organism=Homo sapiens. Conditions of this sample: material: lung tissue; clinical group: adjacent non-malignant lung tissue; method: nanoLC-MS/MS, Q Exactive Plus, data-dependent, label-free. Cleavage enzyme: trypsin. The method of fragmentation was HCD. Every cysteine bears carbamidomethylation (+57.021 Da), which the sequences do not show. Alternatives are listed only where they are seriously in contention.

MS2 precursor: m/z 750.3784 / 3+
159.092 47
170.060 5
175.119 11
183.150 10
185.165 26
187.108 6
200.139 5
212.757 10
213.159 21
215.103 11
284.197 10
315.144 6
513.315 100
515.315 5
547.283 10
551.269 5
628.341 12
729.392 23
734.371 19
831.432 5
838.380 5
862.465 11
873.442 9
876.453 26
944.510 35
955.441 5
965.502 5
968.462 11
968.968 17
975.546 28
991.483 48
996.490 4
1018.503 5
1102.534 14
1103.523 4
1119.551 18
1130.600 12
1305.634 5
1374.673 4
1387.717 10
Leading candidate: AKELYEPIWQN[+0.9840]FTDPQLR (confidence 98%)
Theoretical neutral mass: 2248.1164 Da; Bonds covered: 11 of 17; From protein: Angiotensin-converting enzyme (ACE, P12821); Protein positions: 101-118; Protein's organism: Homo sapiens; Order taken from the database: A1-K2, E3-E6, P15-L17
Annotated peaks:
159.092 47 imm. W
170.060 5 none
175.119 11 y1
183.150 10 none
185.165 26 none
187.108 6 none
200.139 5 b2
212.757 10 none
213.159 21 none
215.103 11 none
284.197 10 none
315.144 6 internal WQ
513.315 100 y4
515.315 5 none
547.283 10 none
551.269 5 y9-H2O^2+
628.341 12 y5
729.392 23 y6
734.371 19 b6
831.432 5 b7
838.380 5 none
862.465 11 none
873.442 9 none
876.453 26 y7
944.510 35 b8
955.441 5 none
965.502 5 none
968.462 11 none
968.968 17 none
975.546 28 none
991.483 48 y8
996.490 4 none
1018.503 5 none
1102.534 14 y9-NH3
1103.523 4 none
1119.551 18 y9
1130.600 12 b9
1305.634 5 y10
1374.673 4 none
1387.717 10 none